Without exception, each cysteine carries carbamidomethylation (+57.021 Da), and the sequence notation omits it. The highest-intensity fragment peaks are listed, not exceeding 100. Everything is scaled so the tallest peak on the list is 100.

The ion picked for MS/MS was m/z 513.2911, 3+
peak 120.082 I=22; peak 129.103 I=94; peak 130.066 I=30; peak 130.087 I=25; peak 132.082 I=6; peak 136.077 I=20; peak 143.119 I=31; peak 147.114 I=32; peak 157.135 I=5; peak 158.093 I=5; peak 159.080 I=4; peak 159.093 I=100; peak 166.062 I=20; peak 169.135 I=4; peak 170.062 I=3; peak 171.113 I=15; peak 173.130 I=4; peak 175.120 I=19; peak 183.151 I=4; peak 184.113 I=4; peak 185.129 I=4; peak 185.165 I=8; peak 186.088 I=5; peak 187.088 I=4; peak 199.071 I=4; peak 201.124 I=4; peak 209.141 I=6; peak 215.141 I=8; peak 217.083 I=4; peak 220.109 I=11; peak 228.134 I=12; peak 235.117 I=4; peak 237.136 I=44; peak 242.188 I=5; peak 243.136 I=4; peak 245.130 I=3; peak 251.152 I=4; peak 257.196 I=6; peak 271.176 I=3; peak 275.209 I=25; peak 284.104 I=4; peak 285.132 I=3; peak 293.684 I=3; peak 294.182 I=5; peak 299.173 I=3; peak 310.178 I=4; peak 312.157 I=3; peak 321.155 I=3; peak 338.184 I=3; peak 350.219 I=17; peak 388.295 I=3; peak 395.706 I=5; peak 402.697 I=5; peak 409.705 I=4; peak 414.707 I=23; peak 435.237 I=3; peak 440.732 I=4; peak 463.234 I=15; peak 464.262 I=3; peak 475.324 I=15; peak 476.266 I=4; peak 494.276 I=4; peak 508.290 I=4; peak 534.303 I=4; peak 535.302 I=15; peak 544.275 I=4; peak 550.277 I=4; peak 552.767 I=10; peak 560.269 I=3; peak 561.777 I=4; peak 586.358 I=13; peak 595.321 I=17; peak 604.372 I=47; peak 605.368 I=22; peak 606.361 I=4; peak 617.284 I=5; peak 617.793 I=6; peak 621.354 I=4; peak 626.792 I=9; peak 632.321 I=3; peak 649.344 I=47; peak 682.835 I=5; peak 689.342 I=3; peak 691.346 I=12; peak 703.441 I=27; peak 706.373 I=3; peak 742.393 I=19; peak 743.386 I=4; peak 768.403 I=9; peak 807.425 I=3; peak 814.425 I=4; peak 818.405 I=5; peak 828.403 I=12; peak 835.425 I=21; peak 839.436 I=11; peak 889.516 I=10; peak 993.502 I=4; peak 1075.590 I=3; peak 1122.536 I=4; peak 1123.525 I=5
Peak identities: 147.11 is y1 | 275.21 is y2 | 388.30 is y3 | 475.32 is y4 | 604.37 is y5 | 703.44 is y6 | 889.52 is y7 | 237.14 is b2 | 350.22 is b3 | 464.26 is b4 | 535.30 is b5 | 649.34 is b6 | 835.43 is b7 | 632.32 is b11 2+ | 129.10 is y1-H2O | 130.09 is y1-NH3 | 257.20 is y2-H2O | 586.36 is y5-H2O | 293.68 is y5-H2O 2+ | 818.41 is b7-NH3 | 409.71 is b7-NH3 2+ | 209.14 is a2 | 621.35 is a6 | 807.43 is a7 | 158.09 is int(NA-CO) | 173.13 is int(SI-CO) | 186.09 is int(NA) | 199.07 is int(ES-H2O) | 201.12 is int(SI) | 217.08 is int(ES) | 228.13 is int(IN) | 242.19 is int(IK) | 251.15 is int(HI) | 299.17 is int(INA) | 159.09 is immonium W
Ranking:
* VHINANWVESIKK [99%]
Calculated mass: 1536.8413 Da | Matched intensity: 55% | Bonds covered: 11 of 12

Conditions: Source organism: Arabidopsis thaliana. Sample conditions: strain: Col-0; genotype: wild type; material: seedlings (cotyledons); treatment: lincomycin; time: 6 days after sowing; extract: soluble protein fraction. enzyme=trypsin. Acquired on Q Exactive.